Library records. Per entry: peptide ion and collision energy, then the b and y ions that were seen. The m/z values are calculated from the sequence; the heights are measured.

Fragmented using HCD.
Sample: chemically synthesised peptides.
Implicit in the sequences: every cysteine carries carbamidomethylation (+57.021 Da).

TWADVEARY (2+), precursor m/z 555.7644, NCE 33
182.081: 20 (y1)
288.134: 260 (b2)
338.182: 10 (y2)
359.171: 20 (b3)
409.219: 140 (y3)
474.198: 20 (b4)
538.262: 110 (y4)
637.330: 260 (y5)
752.357: 280 (y6)
823.394: 999 (y7)
1009.474: 30 (y8)

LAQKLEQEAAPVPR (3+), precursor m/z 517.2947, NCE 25
185.128: 130 (b2)
234.650: 280 (y4^2)
270.169: 70 (y5^2)
272.172: 70 (y2)
313.187: 30 (b3)
371.240: 30 (y3)
406.237: 40 (b7^2)
441.282: 10 (b4)
468.293: 999 (y4)
470.759: 300 (b8^2)
506.277: 270 (b9^2)
539.330: 280 (y5)
541.796: 70 (b10^2)
554.366: 20 (b5)
610.367: 180 (y6)
619.349: 70 (y11^2)
683.378: 250 (y12^2)
718.896: 170 (y13^2)
739.410: 70 (y7)
811.467: 40 (b7)
940.510: 60 (b8)
1011.547: 50 (b9)
1082.584: 50 (b10)
1109.595: 10 (y10)

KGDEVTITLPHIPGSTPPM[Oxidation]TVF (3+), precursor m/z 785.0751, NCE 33
166.086: 240 (y1)
186.124: 20 (b2)
265.155: 90 (y2)
301.151: 40 (b3)
422.724: 30 (b8^2)
430.193: 30 (b4)
479.266: 30 (b9^2)
513.238: 20 (y4)
527.793: 30 (b10^2)
529.262: 100 (b5)
596.322: 999 (b11^2)
610.291: 30 (y5)
630.309: 60 (b6)
652.864: 460 (b12^2)
701.390: 30 (b13^2)
707.343: 140 (y6)
729.901: 70 (b14^2)
743.393: 110 (b7)
773.417: 60 (b15^2)
805.916: 190 (y15^2)
823.941: 420 (b16^2)
844.441: 90 (b8)
872.467: 30 (b17^2)
957.525: 290 (b9)
994.512: 70 (b19^2)
1054.578: 30 (b10)
1191.637: 60 (b11)
1304.721: 210 (b12)

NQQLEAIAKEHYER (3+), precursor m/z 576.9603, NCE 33
175.119: 210 (y1)
243.109: 460 (b2)
302.646: 50 (y4^2)
304.162: 70 (y2)
367.167: 20 (y5^2)
371.167: 190 (b3)
431.214: 160 (y6^2)
466.733: 300 (y7^2)
467.225: 360 (y3)
484.251: 40 (b4)
523.275: 240 (y8^2)
558.793: 509 (y9^2)
604.284: 390 (y4)
623.315: 729 (y10^2)
679.857: 999 (y11^2)
733.326: 480 (y5)
743.886: 699 (y12^2)
807.915: 20 (y13^2)
861.421: 320 (y6)
932.458: 529 (y7)
1045.542: 130 (y8)
1116.580: 130 (y9)
1245.622: 140 (y10)

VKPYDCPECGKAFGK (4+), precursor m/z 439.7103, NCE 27
147.113: 70 (y1)
204.134: 50 (y2)
228.171: 80 (b2)
302.160: 50 (b5^2)
331.832: 170 (y9^3)
351.203: 40 (y3)
384.197: 50 (y7^2)
422.240: 60 (y4)
448.718: 50 (y8^2)
497.245: 999 (y9^2)
510.223: 220 (y13^3)
552.922: 320 (y14^3)
577.260: 150 (y10^2)
603.314: 140 (b5)
607.356: 70 (y6)
634.774: 70 (y11^2)
716.305: 80 (y12^2)
763.344: 20 (b6)
764.832: 80 (y13^2)
767.387: 170 (y7)
896.429: 70 (y8)
993.482: 30 (y9)

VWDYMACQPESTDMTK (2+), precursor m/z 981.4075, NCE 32
147.113: 70 (y1)
248.160: 50 (y2)
286.155: 230 (b2)
379.201: 80 (y3)
401.182: 519 (b3)
494.228: 90 (y4)
564.245: 70 (b4)
595.276: 80 (y5)
682.308: 240 (y6)
695.286: 50 (b5)
811.350: 60 (y7)
908.403: 999 (y8)
1036.462: 50 (y9)
1196.492: 250 (y10)
1267.529: 400 (y11)
1398.570: 230 (y12)
1561.633: 70 (y13)
1676.660: 160 (y14)

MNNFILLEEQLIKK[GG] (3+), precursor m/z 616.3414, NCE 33
246.091: 400 (b2)
261.156: 609 (y1)
360.134: 300 (b3)
389.251: 999 (y2)
502.335: 709 (y3)
507.202: 370 (b4)
557.827: 100 (y8^2)
615.419: 689 (y4)
620.286: 320 (b5)
733.370: 360 (b6)
743.477: 310 (y5)
801.467: 130 (y12^2)
846.454: 200 (b7)
872.520: 490 (y6)
1001.563: 519 (y7)
1114.647: 360 (y8)
1227.731: 200 (y9)
1340.815: 100 (y10)

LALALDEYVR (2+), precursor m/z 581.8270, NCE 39
175.119: 300 (y1)
185.128: 999 (b2)
274.187: 60 (y2)
298.213: 280 (b3)
369.250: 60 (b4)
437.251: 210 (y3)
566.293: 709 (y4)
681.320: 589 (y5)
794.404: 739 (y6)
865.441: 979 (y7)
978.525: 519 (y8)
1049.563: 240 (y9)

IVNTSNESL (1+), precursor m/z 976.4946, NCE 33
132.102: 70 (y1)
213.160: 969 (b2)
219.134: 110 (y2)
327.203: 999 (b3)
348.177: 70 (y3)
428.250: 460 (b4)
462.219: 120 (y4)
515.282: 110 (b5)
549.251: 150 (y5)
629.325: 110 (b6)
650.299: 60 (y6)
758.368: 300 (b7)
764.342: 60 (y7)
845.400: 60 (b8)

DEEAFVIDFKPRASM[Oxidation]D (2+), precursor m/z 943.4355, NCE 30
134.045: 20 (y1)
245.077: 569 (b2)
374.119: 779 (b3)
445.157: 999 (b4)
484.237: 30 (y8^2)
541.750: 40 (y9^2)
592.225: 559 (b5)
595.250: 40 (y5)
598.292: 110 (y10^2)
647.827: 110 (y11^2)
691.293: 320 (b6)
692.303: 649 (y6)
721.361: 120 (y12^2)
756.879: 90 (y13^2)
804.377: 40 (b7)
820.398: 220 (y7)
821.401: 130 (y14^2)
885.922: 40 (y15^2)
919.404: 30 (b8)
967.467: 370 (y8)
1066.473: 40 (b9)
1082.494: 450 (y9)
1195.578: 500 (y10)
1294.646: 260 (y11)
1441.714: 130 (y12)
1512.752: 30 (y13)